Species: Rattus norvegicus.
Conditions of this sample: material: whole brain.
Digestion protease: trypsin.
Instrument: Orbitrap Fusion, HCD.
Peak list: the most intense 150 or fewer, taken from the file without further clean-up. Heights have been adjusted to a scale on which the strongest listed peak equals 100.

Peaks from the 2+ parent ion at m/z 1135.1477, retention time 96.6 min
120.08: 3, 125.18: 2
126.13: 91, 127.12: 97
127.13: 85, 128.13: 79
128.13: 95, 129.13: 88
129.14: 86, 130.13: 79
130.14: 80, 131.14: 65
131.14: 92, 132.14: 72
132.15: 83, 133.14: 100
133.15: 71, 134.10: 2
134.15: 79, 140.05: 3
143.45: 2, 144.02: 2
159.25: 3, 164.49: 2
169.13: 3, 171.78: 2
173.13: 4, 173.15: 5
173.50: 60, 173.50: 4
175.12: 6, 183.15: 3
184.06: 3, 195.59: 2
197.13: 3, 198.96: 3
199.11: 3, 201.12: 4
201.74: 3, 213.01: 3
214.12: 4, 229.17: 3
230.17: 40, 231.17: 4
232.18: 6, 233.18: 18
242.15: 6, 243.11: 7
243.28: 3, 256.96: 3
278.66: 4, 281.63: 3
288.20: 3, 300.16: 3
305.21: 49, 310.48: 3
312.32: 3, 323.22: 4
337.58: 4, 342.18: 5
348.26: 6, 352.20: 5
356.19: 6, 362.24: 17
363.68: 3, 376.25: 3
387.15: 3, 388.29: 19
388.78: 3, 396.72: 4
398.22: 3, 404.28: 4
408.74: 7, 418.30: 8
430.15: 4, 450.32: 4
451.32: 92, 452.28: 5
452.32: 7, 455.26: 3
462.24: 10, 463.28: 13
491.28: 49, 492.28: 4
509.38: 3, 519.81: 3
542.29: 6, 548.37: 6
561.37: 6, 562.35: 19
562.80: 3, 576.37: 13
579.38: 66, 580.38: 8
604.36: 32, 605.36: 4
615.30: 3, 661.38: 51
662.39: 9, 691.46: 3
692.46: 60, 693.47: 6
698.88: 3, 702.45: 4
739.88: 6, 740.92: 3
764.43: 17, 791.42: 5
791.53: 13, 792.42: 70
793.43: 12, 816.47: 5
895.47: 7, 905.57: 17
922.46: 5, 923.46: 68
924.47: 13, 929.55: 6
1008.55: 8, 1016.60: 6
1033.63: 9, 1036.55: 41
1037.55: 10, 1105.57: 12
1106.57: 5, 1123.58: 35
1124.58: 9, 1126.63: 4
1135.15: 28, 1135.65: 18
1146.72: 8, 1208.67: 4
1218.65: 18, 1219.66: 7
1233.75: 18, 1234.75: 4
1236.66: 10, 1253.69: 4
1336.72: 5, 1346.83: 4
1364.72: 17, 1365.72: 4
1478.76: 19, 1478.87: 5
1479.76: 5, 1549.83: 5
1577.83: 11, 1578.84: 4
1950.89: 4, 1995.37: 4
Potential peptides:
1) [TMTpro]-GELGMMLSLQNVIQK[TMTpro] (high, 99%)
Mods: a TMTpro tag on the N-terminus and a TMTpro tag on K15
Chemical formula: C87[13C]14H175N21[15N]4O28S2
Monoisotopic mass: 2268.2831 Da
Backbone bonds with an ion: 14 of 14
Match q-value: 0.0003
Protein match: Armadillo repeat-containing protein 1 (Armc1, A0A9K3Y717)
Residues: 78-92
Taxon: Rattus norvegicus
Identified fragments:
- reporter, 126.13
- reporter, 127.12
- reporter, 127.13
- reporter, 128.13
- reporter, 128.13
- reporter, 129.13
- reporter, 129.14
- reporter, 130.13
- reporter, 130.14
- reporter, 131.14
- reporter, 131.14
- reporter, 132.14
- reporter, 132.15
- reporter, 133.14
- reporter, 133.15
- reporter, 134.15
- int(LS-CO), 173.13
- int(LS), 201.12
- int(NV), 214.12
- int(LQ), 242.15
- int(QN), 243.11
- int(ELG), 300.16
- whole tag, 305.21
- int(QNV), 342.18
- int(LQN), 356.19
- b1+, 362.24
- y1+, 451.32
- y1+ iso1, 452.32
- int(LQNV), 455.26
- a2+, 463.28
- b2+, 491.28
- b2+ iso1, 492.28
- y2-H2O+, 561.37
- y2-NH3+, 562.35
- a3+, 576.37
- y2+, 579.38
- y2+ iso1, 580.38
- b3+, 604.36
- b3+ iso1, 605.36
- b4+, 661.38
- b4+ iso1, 662.39
- y3+, 692.46
- y3+ iso1, 693.47
- a5+, 764.43
- y4+, 791.53
- b5+, 792.42
- b5+ iso1, 793.43
- a6+, 895.47
- y5+, 905.57
- b6+, 923.46
- b6+ iso1, 924.47
- a7+, 1008.55
- y6-NH3+, 1016.60
- y6+, 1033.63
- b7+, 1036.55
- b7+ iso1, 1037.55
- b8-H2O+, 1105.57
- b8-H2O+ iso1, 1106.57
- b8+, 1123.58
- b8+ iso1, 1124.58
- parent-NH3++, 1126.63
- parent++, 1135.15
- parent++ iso1, 1135.65
- y7+, 1146.72
- a9+, 1208.67
- b9-H2O+, 1218.65
- b9-H2O+ iso1, 1219.66
- y8+, 1233.75
- y8+ iso1, 1234.75
- b9+, 1236.66
- a10+, 1336.72
- y9+, 1346.83
- b10+, 1364.72
- b10+ iso1, 1365.72
- b11+, 1478.76
- b11+ iso1, 1479.76
- a12+, 1549.83
- b12+, 1577.83
- b12+ iso1, 1578.84